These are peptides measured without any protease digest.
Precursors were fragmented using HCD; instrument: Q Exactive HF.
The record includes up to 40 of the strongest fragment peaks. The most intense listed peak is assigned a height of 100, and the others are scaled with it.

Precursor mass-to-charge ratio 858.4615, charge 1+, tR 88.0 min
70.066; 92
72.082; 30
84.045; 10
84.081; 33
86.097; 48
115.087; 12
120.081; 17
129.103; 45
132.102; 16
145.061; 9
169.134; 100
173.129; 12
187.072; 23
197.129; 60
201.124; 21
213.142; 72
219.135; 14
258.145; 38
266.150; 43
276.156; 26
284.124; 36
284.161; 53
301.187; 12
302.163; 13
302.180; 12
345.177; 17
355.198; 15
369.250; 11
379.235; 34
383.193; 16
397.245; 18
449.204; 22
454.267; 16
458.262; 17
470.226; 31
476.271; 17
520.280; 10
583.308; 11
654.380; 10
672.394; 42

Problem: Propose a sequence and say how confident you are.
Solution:
  GEPVSLGSL	0.99

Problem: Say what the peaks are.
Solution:
70.07: imm P
284.16: PVS internal
86.10: imm L/I
266.15: PVS-H2O internal
672.39: y7
258.15: y3-H2O
284.12: b3
470.23: b5
72.08: imm V
276.16: y3
187.07: b2
201.12: y2-H2O
397.25: PVSL internal
476.27: y5
345.18: SLGS internal
458.26: y5-H2O
454.27: PVSLG internal
383.19: b4
132.10: y1
355.20: a4
219.14: y2
583.31: b6
654.38: y7-H2O
84.05: imm E-H2O

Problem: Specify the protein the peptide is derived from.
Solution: Glutathione peroxidase 1 (GPX1, P07203), residues 27 to 35.

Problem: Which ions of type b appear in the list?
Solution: b2, b3, b4, b5 and b6.

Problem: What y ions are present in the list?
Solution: y1, y2, y3, y5 and y7.